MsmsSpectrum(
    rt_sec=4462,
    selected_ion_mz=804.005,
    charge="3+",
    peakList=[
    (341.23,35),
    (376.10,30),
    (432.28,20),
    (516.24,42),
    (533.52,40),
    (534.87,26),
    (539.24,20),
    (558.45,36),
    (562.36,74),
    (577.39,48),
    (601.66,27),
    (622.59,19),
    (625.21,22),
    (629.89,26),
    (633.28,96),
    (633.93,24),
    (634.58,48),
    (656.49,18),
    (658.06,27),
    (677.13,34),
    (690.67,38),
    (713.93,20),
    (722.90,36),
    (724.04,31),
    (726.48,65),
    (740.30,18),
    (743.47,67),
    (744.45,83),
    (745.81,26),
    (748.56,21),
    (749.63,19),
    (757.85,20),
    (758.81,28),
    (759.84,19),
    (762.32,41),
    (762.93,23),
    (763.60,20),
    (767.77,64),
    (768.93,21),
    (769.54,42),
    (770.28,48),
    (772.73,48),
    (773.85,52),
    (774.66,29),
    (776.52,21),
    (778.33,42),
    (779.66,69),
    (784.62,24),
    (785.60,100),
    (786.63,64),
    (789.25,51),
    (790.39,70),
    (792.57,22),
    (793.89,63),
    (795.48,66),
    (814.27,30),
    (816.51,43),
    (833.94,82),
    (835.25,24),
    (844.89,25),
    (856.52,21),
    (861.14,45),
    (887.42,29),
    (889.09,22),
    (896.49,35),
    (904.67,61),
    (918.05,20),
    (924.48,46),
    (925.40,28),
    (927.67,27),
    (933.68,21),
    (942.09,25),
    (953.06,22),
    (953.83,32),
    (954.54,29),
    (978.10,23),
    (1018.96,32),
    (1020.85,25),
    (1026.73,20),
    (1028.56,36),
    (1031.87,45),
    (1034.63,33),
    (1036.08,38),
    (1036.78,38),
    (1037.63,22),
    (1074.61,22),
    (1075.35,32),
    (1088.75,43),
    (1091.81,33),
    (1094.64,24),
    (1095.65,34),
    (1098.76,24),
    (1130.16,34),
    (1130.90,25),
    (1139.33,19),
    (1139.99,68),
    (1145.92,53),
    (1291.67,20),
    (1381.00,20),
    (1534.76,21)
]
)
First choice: DNLTLWTSDTQGDEAEAGEGGEN isolated at M+1
P(correct): 0.85
Runners-up: other [0.15]
Mods: none | Explained intensity: 14% | Bond coverage: 9 of 22 | From protein: 14-3-3 protein zeta/delta (Ywhaz, P63101) | Neutral mass: 2408.993 Da (M+1 peak)
Annotation: 633.28 -> y7 | 562.36 -> y6 | 743.47 -> b6 | 789.25 -> b14++ | 924.48 -> b17++ | 762.32 -> y8 | 376.10 -> y4 | 658.06 -> b12-H2O++ | 1074.61 -> b21++ | 889.09 -> b16++ | 953.06 -> b18++ | 1139.33 -> b22++

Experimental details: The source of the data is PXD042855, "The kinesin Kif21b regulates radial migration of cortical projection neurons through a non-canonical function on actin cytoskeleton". The sample derives from Mus musculus. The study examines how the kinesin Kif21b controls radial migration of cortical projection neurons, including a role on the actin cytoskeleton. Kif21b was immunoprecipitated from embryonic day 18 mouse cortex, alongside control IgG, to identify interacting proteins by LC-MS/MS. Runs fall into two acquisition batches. Conditions of this sample: material: brain cortex; time: embryonic day 18. The proteins were cleaved with trypsin. Instrument and fragmentation method: Orbitrap Exploris 480, CID. The fragment scans are low resolution (about ±0.5 m/z).